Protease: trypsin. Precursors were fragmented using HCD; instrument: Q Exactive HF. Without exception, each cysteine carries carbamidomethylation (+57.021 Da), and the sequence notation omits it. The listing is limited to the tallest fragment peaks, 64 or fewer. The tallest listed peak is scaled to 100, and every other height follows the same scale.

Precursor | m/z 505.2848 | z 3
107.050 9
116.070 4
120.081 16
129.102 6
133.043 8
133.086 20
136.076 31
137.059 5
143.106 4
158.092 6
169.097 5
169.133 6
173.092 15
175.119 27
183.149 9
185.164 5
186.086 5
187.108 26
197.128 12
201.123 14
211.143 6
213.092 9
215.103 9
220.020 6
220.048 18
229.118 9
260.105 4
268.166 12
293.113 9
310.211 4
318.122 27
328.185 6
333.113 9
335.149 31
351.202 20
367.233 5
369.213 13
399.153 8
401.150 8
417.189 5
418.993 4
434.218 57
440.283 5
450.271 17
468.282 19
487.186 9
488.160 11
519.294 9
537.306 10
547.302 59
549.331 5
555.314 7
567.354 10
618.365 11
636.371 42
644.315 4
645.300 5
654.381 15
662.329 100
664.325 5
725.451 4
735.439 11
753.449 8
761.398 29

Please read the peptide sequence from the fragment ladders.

Precursor (3+) at m/z 505.2848: neutral mass 1512.833 Da.

Here is the y series, read from the C-terminus and starting from water plus a proton (19.018):
y1 175.119: +156.101 = R
y2 335.149: +160.030 = C(+57.02)
y3 434.218: +99.069 = V
y4 547.302: +113.084 = L/I
y5 662.329: +115.027 = D
y6 761.398: +99.069 = V
Last y -> MH+ (whole peptide): 752.44 = a stretch that the mass alone does not identify

b ions: N-terminus first, starting mass one proton (1.007):
b2 197.128: +196.121 = a mass that would fit P + V
b3 310.211: +113.083 = L/I
b4 367.233: +57.022 = G
b5 468.282: +101.049 = T
b6 567.354: +99.072 = V
b7 654.381: +87.027 = S
b8 753.449: +99.068 = V

Combined: [196.121 Da]LGTVSVVDLVCR. These steps give only the mass of each gap. I and L are not distinguished.

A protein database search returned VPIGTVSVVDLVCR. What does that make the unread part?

196.121 Da is VP, whose residues add up to 196.121.
The peptide's calculated mass is 1512.833 Da.

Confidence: 0.95
Marked peaks: imm(C(cam)) 133.043; y_1-NH3 158.092; internal VS-H2O 169.097; a_2 169.133; y_1 175.119; internal PI-CO 183.149; internal VS 187.108; b_2 197.128; internal TV 201.123; internal PI 211.143; internal VD 215.103; internal DL 229.118; internal VC 260.105; internal PIG 268.166; b_3 310.211; y_2-NH3 318.122; internal VDL 328.185; y_2 335.149; b_4 367.233; internal PIGT 369.213; y_3-NH3 417.189; y_3 434.218; a_5 440.283; b_5-H2O 450.271; b_5 468.282; y_4 547.302; internal PIGTVS 555.314; b_6 567.354; b_7-H2O 636.371; y_5-H2O 644.315; y_5-NH3 645.300; b_7 654.381; y_5 662.329; a_8 725.451; b_8-H2O 735.439; b_8 753.449; y_6 761.398